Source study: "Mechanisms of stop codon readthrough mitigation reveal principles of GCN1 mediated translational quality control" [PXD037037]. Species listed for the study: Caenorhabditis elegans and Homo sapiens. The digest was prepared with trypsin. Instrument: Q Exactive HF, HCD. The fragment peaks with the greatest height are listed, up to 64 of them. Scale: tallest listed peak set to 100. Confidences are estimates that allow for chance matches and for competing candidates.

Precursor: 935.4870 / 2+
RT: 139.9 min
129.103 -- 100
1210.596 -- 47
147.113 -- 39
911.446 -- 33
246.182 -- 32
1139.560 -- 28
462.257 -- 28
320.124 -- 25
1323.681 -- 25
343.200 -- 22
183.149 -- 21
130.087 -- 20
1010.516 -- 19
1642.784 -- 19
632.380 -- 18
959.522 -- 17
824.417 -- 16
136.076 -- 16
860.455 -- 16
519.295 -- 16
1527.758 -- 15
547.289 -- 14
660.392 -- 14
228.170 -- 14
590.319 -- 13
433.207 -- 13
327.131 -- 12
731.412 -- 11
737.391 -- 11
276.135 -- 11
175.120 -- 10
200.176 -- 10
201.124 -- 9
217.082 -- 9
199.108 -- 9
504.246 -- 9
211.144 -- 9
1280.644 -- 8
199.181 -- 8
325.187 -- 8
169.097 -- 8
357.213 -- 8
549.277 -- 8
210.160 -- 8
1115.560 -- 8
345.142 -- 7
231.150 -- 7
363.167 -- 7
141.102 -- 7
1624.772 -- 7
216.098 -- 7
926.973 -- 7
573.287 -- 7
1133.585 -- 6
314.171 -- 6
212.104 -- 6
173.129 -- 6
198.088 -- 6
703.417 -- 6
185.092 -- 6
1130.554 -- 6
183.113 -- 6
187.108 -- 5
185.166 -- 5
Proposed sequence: KVDGFLAEVSSFQSEVK (99%)
Mods: none
Precursor error: +4.0 ppm
Matched intensity: 82%
Backbone bonds with an ion: 13 of 16
Annotation: 129.103 y1-H2O, 1210.596 y11, 147.113 y1, 911.446 y8, 246.182 y2, 1139.560 y10, 462.257 y4, 320.124 internal DGF, 1323.681 y12, 343.200 b3, 130.087 y1-NH3, 1010.516 y9, 1642.784 y15, 959.522 b9, 824.417 y7, 860.455 b8, 519.295 a5, 1527.758 y14, 547.289 b5, 228.170 b2, 590.319 y5, 433.207 internal DGFL, 327.131 internal QSE-H2O, 731.412 b7, 737.391 y6, 276.135 internal FQ, 200.176 a2, 217.082 internal SE, 211.144 b2-NH3, 1280.644 b12, 325.187 b3-H2O, 169.097 internal VS-H2O, 357.213 y3-H2O, 210.160 b2-H2O, 1115.560 b11-H2O, 345.142 internal QSE, 363.167 internal SFQ, 1624.772 b15, 216.098 internal QS, 926.973 precursor-NH3 2+, 573.287 y5-NH3, 1133.585 b11, 314.171 internal LAE, 198.088 internal QS-H2O, 703.417 a7, 187.108 internal VS